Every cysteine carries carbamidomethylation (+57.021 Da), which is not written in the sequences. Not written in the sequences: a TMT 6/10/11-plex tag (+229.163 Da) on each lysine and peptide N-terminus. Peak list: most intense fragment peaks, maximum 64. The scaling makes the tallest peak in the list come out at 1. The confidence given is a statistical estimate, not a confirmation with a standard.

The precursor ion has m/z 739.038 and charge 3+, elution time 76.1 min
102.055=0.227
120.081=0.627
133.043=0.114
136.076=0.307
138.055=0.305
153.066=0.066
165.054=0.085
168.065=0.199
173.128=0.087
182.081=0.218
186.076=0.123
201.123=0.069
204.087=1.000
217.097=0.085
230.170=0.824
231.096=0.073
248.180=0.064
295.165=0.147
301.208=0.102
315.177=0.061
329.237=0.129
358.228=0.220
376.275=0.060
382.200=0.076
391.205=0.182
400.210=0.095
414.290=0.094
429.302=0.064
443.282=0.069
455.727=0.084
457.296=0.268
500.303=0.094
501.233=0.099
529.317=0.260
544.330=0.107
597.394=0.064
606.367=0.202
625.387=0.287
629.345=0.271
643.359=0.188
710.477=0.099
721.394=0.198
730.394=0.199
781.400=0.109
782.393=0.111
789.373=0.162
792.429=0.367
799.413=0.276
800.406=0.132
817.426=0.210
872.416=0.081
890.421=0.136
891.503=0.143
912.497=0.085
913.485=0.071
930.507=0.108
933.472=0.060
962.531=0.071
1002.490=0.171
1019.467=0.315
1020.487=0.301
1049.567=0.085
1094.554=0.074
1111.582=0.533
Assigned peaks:
ion	m/z
y3	606.367
y4	721.394
y5	792.429
y6	891.503
y7	962.531
y8	1049.567
b1	329.237
b2	443.282
b3	500.303
b4	629.345
b5	789.373
b6	890.421
b7	1019.467
y2-18	231.096
b6-18	872.416
ADK internal	544.330
Imm-E	102.055
Imm-F	120.081
Imm-C(cam)	133.043
intact tag	230.170
Peptide candidates:
1) VNGECTEFSAVADKTE, 99%
Explained intensity: 36%
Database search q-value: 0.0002
Source protein: Lipocalin/cytosolic fatty-acid binding domain-containing protein (A0A3Q2I444)
Position in protein: 86-101
Observed mass: 2214.092 Da
Termini: one end was not made by the enzyme
Order taken from the database: K14-E16

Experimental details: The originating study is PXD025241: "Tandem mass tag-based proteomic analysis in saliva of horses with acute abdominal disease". The sample was prepared from Equus caballus. Sample details: material: saliva; mixed conditions: acute abdominal disease and healthy horses with pooled internal standard. The digest was prepared with trypsin. The instrument used was Q Exactive Plus.